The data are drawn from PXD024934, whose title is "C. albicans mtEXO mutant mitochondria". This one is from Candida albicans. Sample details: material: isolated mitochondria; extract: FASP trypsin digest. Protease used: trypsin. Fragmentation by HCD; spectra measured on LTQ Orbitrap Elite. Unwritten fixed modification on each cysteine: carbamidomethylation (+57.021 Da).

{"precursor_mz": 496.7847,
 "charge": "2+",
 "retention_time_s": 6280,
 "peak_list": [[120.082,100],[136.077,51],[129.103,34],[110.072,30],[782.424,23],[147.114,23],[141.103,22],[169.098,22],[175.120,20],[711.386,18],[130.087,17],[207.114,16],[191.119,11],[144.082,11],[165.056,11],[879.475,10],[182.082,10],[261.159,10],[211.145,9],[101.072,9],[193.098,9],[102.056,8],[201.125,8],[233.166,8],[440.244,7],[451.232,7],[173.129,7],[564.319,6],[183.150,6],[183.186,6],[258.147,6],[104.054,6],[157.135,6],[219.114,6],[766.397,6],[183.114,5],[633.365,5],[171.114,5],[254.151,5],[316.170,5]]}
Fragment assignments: 175.120 (y(1) +R), 451.232 (y(3) +FE), 564.319 (y(4) +I), 711.386 (y(5) +F), 782.424 (y(6) +A), 879.475 (y(7) +P), 440.244 (y(7)^2+), 211.145 (b(2) +IP), 183.150 (a(2)), 102.056 (imm. E), 120.082 (imm. F)
Sequence: IPAFIFER (prob. 99%)
Chemical formula: C49H73N11O11
Theoretical neutral mass: 991.5491 Da
Share of listed intensity explained: 37%
Organism: Candida albicans
Order not shown by the fragments: F6-E7